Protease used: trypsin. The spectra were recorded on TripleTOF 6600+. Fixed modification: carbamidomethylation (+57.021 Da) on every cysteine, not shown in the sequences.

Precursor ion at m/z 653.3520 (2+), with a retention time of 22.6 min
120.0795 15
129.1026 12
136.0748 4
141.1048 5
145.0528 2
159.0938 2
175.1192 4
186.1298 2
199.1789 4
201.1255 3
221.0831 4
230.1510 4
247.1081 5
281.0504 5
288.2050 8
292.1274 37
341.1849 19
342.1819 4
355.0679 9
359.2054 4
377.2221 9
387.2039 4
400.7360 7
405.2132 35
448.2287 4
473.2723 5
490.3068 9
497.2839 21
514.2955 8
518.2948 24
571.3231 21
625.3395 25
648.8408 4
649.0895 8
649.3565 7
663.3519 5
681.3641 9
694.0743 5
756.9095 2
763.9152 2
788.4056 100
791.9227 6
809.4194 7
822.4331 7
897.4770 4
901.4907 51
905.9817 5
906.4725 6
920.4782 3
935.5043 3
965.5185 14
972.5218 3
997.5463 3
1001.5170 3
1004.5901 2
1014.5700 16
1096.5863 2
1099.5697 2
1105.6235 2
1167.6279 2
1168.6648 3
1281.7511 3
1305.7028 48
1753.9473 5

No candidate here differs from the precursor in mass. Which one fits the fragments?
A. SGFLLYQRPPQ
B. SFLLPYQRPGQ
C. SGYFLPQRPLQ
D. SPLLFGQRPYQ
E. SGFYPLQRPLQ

SGFLLYQRPPQ, choice A. Compare the matched b and y ions: 12 for A, 0 for B, 0 for C, 1 for D and 2 for E.

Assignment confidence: 99%
Ions assigned: 341.18 [y3]; 497.28 [y4]; 625.34 [y5]; 788.41 [y6]; 901.49 [y7]; 1014.57 [y8]; 292.13 [b3]; 405.21 [b4]; 518.29 [b5]; 681.36 [b6]; 809.42 [b7]; 965.52 [b8]; 997.55 [y8-NH3]; 387.20 [b4-H2O]; 663.35 [b6-H2O]; 1305.70 [precursor]; 448.23 [int(YQR)]; 120.08 [immonium F]; 136.07 [immonium Y]